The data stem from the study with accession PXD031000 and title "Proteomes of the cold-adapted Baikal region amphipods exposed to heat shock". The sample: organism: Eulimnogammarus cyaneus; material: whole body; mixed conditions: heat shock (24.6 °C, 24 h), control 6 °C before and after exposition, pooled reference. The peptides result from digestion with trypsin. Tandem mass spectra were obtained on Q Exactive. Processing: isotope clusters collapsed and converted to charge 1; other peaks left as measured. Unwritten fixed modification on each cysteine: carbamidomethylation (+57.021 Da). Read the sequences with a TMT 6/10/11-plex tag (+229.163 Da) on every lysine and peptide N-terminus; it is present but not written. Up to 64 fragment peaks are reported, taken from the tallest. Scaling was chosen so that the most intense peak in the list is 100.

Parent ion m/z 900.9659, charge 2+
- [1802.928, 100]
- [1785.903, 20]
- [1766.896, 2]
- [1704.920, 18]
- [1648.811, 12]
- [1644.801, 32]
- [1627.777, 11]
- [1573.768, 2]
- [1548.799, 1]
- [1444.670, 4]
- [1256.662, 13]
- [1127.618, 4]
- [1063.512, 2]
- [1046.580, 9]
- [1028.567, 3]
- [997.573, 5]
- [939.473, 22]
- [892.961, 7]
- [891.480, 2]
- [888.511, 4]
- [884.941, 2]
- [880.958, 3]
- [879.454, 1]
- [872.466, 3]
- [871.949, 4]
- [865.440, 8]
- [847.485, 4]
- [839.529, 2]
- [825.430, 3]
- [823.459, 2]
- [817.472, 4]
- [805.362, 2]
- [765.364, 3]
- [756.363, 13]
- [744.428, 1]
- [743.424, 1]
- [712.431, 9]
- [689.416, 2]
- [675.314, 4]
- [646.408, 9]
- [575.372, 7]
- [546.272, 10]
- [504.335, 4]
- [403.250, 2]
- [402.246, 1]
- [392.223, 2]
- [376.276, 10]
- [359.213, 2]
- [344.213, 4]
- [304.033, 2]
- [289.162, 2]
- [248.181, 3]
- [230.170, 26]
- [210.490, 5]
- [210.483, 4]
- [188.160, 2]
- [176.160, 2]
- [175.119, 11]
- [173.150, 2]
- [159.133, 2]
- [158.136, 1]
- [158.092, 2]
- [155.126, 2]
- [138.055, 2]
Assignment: NSDEEREHAQK (good)
Share of listed intensity explained: 18%; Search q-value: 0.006; Residues the ladder does not order: S2-D3, R6-E7
Identified fragments:
mz,ion
230.170,tag ion
546.272,b3
376.276,y1
712.431,y4
575.372,y3
997.573,y6
344.213,b1
504.335,y2
675.314,b4
823.459,y5-H2O
403.250,a2